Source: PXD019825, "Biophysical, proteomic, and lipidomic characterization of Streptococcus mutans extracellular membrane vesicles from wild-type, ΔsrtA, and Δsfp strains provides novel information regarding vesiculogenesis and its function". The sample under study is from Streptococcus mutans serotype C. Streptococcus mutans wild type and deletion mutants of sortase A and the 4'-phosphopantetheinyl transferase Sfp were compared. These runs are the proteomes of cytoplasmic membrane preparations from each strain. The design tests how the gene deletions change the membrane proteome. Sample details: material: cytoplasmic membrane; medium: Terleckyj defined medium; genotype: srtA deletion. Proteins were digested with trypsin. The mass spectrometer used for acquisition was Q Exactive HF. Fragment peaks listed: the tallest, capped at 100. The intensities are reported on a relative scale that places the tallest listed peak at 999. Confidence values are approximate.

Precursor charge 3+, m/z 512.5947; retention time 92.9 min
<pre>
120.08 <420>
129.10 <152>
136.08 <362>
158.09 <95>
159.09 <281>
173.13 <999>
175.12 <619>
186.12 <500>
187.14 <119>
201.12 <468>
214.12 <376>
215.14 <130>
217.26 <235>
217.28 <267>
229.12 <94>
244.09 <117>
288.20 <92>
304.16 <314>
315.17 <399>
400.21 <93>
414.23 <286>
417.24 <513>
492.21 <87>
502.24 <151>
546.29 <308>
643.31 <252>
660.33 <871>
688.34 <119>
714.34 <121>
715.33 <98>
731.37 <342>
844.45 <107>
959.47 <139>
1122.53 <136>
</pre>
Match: TVNVYDLANELER
Estimated probability: 0.99
PTMs: none; Elemental formula: C66H106N18O24; Theoretical neutral mass: 1534.7627 Da; Precursor error: -0.3 ppm; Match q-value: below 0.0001; Source protein: UPF0342 protein SMU_782 (SMU_782, Q8DUV9); Position in protein: 2-14; Species: Streptococcus mutans; Measured neutral mass: 1534.762 Da; Order taken from the database: T1-V2
Peak identities: imm(Y) 136.08; y1-NH3 158.09; a2 173.13; y1 175.12; int(VN-CO) 186.12; b2 201.12; int(VN) 214.12; int(NE) 244.09; y2 304.16; b3 315.17; y3-NH3 400.21; b4 414.23; y3 417.24; int(NVYD) 492.21; y4 546.29; y5-NH3 643.31; y5 660.33; y6-NH3 714.34; y6 731.37; y7 844.45; y8 959.47; y9 1122.53